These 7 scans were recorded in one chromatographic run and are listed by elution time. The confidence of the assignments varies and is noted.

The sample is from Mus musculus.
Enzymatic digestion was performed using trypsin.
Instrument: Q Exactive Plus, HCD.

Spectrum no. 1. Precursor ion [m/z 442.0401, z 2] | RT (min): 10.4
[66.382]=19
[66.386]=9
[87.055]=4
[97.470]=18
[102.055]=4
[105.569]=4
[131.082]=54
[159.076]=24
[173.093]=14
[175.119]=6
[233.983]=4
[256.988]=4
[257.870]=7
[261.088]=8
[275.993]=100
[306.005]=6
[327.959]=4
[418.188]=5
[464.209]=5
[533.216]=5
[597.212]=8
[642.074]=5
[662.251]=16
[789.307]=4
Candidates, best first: unidentified
Precursor neutral mass: 882.066 Da

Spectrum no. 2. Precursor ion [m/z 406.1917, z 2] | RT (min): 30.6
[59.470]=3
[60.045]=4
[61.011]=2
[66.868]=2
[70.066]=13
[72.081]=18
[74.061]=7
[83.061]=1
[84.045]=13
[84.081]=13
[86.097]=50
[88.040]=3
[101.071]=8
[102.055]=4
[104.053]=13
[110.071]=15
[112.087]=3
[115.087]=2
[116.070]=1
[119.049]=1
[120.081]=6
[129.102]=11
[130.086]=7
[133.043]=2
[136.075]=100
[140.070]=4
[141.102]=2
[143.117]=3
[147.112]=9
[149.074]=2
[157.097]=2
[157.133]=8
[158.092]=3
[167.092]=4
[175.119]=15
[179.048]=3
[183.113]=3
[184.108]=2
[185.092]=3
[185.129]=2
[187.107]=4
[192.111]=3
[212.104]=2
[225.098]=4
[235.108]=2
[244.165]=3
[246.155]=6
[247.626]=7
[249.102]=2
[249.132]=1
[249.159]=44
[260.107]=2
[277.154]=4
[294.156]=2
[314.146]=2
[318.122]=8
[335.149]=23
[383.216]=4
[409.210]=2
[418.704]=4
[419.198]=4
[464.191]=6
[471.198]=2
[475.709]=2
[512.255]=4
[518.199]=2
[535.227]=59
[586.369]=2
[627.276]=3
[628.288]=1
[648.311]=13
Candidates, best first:
- SPDEHAR [60%]
Precursor neutral mass: 810.369 Da
Peak labels: 175.119 -> y1 +R | 246.155 -> y2 +A | 383.216 -> y3 +H | 512.255 -> y4 +E | 627.276 -> y5 +D | 314.146 -> y5++ | 185.092 -> b2 +SP | 158.092 -> y1-NH3 | 247.626 -> y4-H2O++ | 60.045 -> a1 | 157.097 -> a2 | 70.066 -> imm P | 84.045 -> imm E-H2O | 88.040 -> imm D | 102.055 -> imm E | 110.071 -> imm H | 112.087 -> imm R-NH3

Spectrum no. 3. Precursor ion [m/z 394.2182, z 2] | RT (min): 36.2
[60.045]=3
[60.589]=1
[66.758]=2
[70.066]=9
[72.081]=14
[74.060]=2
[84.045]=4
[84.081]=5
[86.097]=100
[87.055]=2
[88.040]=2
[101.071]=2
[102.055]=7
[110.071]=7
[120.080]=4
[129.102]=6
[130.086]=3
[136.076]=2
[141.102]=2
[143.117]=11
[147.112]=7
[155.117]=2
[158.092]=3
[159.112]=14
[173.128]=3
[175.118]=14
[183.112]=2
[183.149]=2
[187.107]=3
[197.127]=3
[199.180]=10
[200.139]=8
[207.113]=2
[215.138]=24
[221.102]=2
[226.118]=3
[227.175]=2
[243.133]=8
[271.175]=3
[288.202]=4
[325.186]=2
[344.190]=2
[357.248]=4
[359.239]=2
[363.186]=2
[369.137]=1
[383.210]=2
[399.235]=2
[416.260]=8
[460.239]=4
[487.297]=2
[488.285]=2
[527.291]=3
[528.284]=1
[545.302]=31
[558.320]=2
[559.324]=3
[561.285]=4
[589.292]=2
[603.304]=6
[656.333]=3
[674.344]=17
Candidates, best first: unassigned
Precursor neutral mass: 786.422 Da

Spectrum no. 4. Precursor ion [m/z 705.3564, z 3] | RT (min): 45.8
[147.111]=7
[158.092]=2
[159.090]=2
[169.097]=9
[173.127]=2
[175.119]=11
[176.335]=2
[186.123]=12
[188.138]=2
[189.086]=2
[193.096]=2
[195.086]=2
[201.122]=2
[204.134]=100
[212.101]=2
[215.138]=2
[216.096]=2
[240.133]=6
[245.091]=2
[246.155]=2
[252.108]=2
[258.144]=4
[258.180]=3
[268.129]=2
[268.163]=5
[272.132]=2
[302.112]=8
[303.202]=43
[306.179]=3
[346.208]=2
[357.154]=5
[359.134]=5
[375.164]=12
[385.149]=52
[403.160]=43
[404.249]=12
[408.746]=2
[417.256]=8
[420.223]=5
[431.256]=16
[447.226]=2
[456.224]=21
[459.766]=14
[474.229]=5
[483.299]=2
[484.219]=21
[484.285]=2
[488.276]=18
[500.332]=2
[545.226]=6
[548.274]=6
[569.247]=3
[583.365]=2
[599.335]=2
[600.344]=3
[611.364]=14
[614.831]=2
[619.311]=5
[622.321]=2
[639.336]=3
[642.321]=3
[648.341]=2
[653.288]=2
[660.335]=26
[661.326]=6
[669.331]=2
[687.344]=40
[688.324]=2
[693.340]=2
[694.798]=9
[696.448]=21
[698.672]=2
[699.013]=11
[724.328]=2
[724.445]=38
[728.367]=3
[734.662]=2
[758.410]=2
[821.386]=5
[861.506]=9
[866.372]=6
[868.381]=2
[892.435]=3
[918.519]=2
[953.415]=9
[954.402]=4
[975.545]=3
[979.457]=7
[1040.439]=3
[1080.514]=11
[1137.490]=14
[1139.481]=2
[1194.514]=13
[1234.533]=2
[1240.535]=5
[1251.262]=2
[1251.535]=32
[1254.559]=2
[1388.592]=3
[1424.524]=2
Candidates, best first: unassigned
Precursor neutral mass: 2113.047 Da

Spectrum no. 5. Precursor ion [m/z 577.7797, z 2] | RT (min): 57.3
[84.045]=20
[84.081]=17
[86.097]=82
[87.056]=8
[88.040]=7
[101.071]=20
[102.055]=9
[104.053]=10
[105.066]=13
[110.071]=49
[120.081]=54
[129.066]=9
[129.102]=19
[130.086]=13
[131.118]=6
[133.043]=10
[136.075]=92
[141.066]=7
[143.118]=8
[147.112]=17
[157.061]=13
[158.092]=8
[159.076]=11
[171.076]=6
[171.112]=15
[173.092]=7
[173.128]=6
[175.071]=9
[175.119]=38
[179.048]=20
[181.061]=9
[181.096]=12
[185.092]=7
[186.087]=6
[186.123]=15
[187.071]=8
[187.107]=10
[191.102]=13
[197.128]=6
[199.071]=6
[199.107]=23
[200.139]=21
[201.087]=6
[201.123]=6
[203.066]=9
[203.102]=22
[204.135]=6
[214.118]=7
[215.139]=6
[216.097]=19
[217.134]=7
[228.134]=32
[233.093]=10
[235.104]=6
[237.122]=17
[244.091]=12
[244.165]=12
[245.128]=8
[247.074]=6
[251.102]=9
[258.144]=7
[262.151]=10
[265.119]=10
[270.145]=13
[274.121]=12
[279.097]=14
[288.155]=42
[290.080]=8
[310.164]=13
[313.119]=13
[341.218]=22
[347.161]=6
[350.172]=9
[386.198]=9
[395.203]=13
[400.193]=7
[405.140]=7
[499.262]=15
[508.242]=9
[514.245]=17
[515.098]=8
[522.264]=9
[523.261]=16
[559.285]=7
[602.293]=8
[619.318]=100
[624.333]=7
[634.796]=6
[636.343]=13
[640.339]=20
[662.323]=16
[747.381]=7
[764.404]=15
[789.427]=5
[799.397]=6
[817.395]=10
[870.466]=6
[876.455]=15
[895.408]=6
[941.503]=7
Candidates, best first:
- YDSGIPPYSR [75%]
Precursor neutral mass: 1153.545 Da
Peak labels: 175.119 -> y1 +R | 262.151 -> y2 +S | 522.264 -> y4 +PY | 619.318 -> y5 +P | 310.164 -> y5++ | 789.427 -> y7 +GI | 876.455 -> y8 +S | 279.097 -> b2 +YD | 158.092 -> y1-NH3 | 245.128 -> y2-NH3 | 602.293 -> y5-NH3 | 405.140 -> b4-H2O | 251.102 -> a2 | 258.144 -> int. SGI | 86.097 -> imm L/I | 88.040 -> imm D | 136.075 -> imm Y

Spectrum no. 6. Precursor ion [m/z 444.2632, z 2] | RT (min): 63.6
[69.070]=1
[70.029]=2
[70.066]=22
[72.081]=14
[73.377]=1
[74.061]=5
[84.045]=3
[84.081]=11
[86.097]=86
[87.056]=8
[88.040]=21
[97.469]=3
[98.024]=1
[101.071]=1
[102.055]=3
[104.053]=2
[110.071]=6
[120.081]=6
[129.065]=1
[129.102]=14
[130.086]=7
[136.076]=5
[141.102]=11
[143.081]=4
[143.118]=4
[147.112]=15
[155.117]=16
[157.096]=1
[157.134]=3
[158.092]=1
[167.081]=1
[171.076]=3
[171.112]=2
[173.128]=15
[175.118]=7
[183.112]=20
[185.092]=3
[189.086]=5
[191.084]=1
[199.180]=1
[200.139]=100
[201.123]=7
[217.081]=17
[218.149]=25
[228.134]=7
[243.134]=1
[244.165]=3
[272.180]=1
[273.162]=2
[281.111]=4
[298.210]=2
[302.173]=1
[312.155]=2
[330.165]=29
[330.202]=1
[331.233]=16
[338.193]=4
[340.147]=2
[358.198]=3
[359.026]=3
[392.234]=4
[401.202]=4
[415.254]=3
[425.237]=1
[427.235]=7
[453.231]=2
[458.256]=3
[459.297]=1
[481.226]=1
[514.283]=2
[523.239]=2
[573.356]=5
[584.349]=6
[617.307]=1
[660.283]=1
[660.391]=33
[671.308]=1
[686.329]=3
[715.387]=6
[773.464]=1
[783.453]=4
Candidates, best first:
- NISEIIAK [85%]
Chemical formula: C39H70N10O13; Calculated mass: 886.5124 Da; Mass error: -0.6 ppm; Intensity explained: 60%; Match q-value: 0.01; Protein match: V-type proton ATPase subunit C 1 (Atp6v1c1, Q9Z1G3); Protein positions: 120-127; Taxon: Mus musculus; Precursor neutral mass: 886.512 Da
Peak labels: 147.112 -> y1 +K | 218.149 -> y2 +A | 331.233 -> y3 +I | 573.356 -> y5 +EI | 660.391 -> y6 +S | 228.134 -> b2 +NI | 129.102 -> y1-H2O | 130.086 -> y1-NH3 | 201.123 -> y2-NH3 | 87.056 -> a1 | 200.139 -> a2 | 189.086 -> int. SE-CO | 217.081 -> int. SE | 243.134 -> int. EI | 298.210 -> int. IIA | 312.155 -> int. ISE-H2O | 330.165 -> int. ISE | 84.045 -> imm E-H2O | 84.081 -> imm K-NH3 | 86.097 -> imm L/I | 102.055 -> imm E

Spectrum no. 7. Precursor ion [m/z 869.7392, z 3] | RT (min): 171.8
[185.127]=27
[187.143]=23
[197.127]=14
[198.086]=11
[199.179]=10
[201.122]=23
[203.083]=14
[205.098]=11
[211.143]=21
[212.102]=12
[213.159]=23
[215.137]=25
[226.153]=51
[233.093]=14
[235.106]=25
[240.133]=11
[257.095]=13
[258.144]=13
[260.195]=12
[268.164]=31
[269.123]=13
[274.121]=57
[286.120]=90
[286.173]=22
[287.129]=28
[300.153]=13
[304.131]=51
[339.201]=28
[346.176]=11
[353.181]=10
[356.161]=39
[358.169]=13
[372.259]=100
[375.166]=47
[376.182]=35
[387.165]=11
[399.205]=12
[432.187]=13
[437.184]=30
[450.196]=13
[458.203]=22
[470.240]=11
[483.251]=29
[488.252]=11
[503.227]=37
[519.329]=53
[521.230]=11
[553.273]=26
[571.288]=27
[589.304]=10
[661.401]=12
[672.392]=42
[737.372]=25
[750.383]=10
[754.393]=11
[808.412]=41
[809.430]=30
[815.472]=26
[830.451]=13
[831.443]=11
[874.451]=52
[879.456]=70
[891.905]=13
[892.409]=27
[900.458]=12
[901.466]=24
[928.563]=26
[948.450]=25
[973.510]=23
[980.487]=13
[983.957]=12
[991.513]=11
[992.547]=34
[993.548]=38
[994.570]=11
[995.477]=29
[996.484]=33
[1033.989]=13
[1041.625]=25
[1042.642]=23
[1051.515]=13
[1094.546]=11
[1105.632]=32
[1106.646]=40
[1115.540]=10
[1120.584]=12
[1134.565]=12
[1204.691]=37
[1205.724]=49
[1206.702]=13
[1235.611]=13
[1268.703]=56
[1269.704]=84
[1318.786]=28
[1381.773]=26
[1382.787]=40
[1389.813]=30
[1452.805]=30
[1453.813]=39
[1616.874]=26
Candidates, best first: not identified
Precursor neutral mass: 2606.196 Da
Seems to contain ions of: ATMALTLGGTAYAIYLLAM[+15.9949]AAFPKK, 3+, precursor 868.47. Ions: 304.131 -> b3 | 372.259 -> y3 | 488.252 -> b5 | 519.329 -> y4 | 589.304 -> b6 | 661.401 -> y6 | 1268.703 -> y11